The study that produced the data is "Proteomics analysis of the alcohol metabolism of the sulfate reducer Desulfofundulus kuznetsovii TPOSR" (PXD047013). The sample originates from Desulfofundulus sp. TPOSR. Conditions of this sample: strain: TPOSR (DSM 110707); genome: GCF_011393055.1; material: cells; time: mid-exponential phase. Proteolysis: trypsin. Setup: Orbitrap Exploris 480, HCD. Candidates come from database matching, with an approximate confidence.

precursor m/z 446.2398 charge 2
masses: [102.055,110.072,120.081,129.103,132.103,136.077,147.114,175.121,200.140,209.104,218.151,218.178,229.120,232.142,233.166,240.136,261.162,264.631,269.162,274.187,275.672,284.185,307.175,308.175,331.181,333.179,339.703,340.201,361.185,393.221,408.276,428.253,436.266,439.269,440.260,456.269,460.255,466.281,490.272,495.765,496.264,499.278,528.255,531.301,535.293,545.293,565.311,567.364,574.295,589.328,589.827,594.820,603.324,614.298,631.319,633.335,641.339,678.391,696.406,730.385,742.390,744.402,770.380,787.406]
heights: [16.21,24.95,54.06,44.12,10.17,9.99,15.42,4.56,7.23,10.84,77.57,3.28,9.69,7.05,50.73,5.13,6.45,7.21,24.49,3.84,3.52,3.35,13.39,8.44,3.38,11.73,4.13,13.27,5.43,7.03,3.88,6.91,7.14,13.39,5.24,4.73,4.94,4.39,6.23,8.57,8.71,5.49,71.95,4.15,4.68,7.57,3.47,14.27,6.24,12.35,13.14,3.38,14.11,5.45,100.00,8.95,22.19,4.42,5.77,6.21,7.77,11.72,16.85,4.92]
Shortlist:
* FIGNVEGR [99%]
Formula: C39H62N12O12 | Calculated monoisotopic mass: 890.4610 Da | Error: +4.5 ppm | Intensity explained: 31% | Bonds covered: 7 of 7
Fragment annotation: 631.319: y6 | 120.081: F immonium | 233.166: a2 | 102.055: E immonium | 744.402: y7 | 232.142: y2 | 261.162: b2 | 574.295: y5 | 614.298: y6-17 | 361.185: y3 | 460.255: y4 | 175.121: y1 | 531.301: b5